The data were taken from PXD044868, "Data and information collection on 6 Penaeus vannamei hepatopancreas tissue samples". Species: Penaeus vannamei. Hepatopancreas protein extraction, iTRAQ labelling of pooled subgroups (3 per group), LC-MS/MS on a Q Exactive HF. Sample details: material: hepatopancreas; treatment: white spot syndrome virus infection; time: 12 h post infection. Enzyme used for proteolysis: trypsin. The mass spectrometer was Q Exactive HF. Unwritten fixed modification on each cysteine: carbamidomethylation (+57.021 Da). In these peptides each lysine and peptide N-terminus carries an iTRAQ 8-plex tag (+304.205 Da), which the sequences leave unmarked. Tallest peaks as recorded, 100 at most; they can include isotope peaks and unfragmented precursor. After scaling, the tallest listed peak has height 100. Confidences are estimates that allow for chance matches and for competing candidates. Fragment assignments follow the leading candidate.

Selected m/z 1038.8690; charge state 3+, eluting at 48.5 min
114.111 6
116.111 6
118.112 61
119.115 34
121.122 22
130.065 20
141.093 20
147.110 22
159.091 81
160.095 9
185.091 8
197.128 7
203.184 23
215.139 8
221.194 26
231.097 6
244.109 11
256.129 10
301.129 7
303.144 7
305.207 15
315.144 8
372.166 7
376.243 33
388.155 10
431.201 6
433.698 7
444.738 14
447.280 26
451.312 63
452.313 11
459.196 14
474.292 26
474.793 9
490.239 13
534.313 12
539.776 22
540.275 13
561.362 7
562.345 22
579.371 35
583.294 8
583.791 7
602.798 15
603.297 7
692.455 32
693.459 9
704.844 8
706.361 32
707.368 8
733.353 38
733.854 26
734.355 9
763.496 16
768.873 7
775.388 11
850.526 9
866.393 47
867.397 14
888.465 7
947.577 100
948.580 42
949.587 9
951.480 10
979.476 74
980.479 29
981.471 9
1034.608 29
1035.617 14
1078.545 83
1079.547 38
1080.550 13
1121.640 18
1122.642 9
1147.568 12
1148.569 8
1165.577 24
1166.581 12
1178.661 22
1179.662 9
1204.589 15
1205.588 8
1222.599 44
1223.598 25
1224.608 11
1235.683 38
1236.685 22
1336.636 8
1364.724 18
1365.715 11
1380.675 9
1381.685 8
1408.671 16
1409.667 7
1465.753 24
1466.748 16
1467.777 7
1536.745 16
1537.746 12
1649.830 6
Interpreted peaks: 451.312 (y1); 579.371 (y2); 692.455 (y3); 763.496 (y4); 850.526 (y5); 947.577 (y6); 474.292 (y6^2+); 1034.608 (y7); 1121.640 (y8); 1178.661 (y9); 1235.683 (y10); 1364.724 (y11); 1465.753 (y12); 376.243 (b1); 447.280 (b2); 534.313 (b3); 706.361 (b5); 866.393 (b6); 979.476 (b7); 1078.545 (b8); 1165.577 (b9); 1222.599 (b10); 1408.671 (b11); 1536.745 (b13); 1649.830 (b14); 561.362 (y2-H2O); 562.345 (y2-NH3); 1147.568 (b9-H2O); 1204.589 (b10-H2O); 951.480 (a7); 1380.675 (a11); 185.091 (int(SP)); 197.128 (int(LT-H2O)); 215.139 (int(LT)); 231.097 (int(TE)); 244.109 (int(GW)); 256.129 (int(PSA)); 301.129 (int(GWG)); 315.144 (int(WGA)); 372.166 (int(GWGA)); 159.091 (imm(W)); 114.111 (tag reporter); 116.111 (tag reporter); 118.112 (tag reporter); 119.115 (tag reporter); 121.122 (tag reporter); 160.095 (imm(W) isotope); 452.313 (y1 isotope); 474.793 (y6^2+ isotope); 693.459 (y3 isotope); 707.368 (b5 isotope); 867.397 (b6 isotope); 948.580 (y6 isotope); 949.587 (y6 2nd isotope); 980.479 (b7 isotope); 1035.617 (y7 isotope); 1079.547 (b8 isotope); 1080.550 (b8 2nd isotope); 1122.642 (y8 isotope); 1148.569 (b9-H2O isotope); 1166.581 (b9 isotope); 1179.662 (y9 isotope); 1205.588 (b10-H2O isotope); 1223.598 (b10 isotope); 1224.608 (b10 2nd isotope); 1236.685 (y10 isotope); 1381.685 (a11 isotope); 1409.667 (b11 isotope); 1466.748 (y12 isotope); 1537.746 (b13 isotope)
Possible peptides: {"AASGDCIVSGWGALTEGGSSPSALQK": "confident, 99%"}
Chemical formula: C119[13C]14H216N36[15N]2O45S | Backbone bonds with an ion: 23 of 25 | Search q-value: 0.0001 | Neutral mass: 3113.585 Da | Specificity: one end was not made by the enzyme | Order not shown by the fragments: G4-D5, G12-A13